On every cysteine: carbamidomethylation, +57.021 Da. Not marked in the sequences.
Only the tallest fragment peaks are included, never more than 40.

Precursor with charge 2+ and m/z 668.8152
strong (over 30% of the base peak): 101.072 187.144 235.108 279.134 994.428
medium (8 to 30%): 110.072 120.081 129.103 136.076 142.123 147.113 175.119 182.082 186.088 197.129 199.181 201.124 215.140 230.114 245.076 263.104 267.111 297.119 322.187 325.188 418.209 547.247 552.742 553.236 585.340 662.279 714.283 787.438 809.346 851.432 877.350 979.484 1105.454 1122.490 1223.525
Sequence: ITQGQFDEHYV (confidence 99%)
Precursor error: +4.7 ppm
Share of listed intensity explained: 46%
Bond coverage: 7 of 10
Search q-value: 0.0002
Species: Homo sapiens
Precursor neutral mass: 1335.616 Da
Annotated peaks: imm. Q = 101.07; y8 = 994.43; a2 = 187.14; b2 = 215.14; imm. Y = 136.08; y9-17 = 1105.45; imm. F = 120.08; imm. H = 110.07; y3 = 418.21; y9-18^2 = 552.74; y6 = 809.35; y5 = 662.28; b2-18 = 197.13; b3-18 = 325.19; y9 = 1122.49; y9-17^2 = 553.24; y4 = 547.25; y10 = 1223.53

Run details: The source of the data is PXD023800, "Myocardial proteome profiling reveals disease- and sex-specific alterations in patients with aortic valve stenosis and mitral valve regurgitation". organism=Homo sapiens. The sample: run type: pooled QC; method: Q Exactive HF-X, label-free data-dependent acquisition, unfractionated. enzyme=trypsin. Fragment ions were generated by HCD.